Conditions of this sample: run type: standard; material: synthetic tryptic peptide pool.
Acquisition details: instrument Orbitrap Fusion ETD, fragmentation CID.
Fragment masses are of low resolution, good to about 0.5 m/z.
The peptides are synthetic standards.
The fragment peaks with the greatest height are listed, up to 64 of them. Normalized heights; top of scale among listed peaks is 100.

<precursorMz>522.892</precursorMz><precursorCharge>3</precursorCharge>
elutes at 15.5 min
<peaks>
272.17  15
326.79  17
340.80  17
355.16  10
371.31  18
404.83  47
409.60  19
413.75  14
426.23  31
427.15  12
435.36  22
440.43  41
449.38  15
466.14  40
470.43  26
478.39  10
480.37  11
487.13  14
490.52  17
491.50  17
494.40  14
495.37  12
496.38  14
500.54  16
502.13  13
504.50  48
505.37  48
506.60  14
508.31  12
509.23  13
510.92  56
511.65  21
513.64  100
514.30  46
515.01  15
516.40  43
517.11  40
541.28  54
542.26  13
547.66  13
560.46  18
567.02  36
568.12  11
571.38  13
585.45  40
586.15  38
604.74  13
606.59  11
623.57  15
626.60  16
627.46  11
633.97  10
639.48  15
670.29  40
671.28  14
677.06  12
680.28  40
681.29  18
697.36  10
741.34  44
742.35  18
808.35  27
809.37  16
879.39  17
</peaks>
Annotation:
- 355.16: y3 +HQA
- 426.23: y4 +A
- 541.28: y5 +D
- 670.29: y6 +E
- 741.34: y7 +A
- 371.31: y7^2+
- 435.36: y8^2+ +Q
- 639.48: y12^2+
- 413.75: b7^2+
- 449.38: b8^2+ +A
- 513.64: b9^2+ +E
- 571.38: b10^2+ +D
- 680.28: b6-H2O
- 808.35: b7-H2O
- 879.39: b8-H2O
- 517.11: p-H2O^3+
- 427.15: y4 isotope
- 542.26: y5 isotope
- 671.28: y6 isotope
- 681.29: b6-H2O isotope
- 742.35: y7 isotope
- 809.37: b7-H2O isotope
Ranked matches:
1) EC(+57.02)SHALQAEDAHQA, confident
Share of listed intensity explained: 39% | Measured neutral mass: 1565.654 Da | Cleavage: one end was not made by the enzyme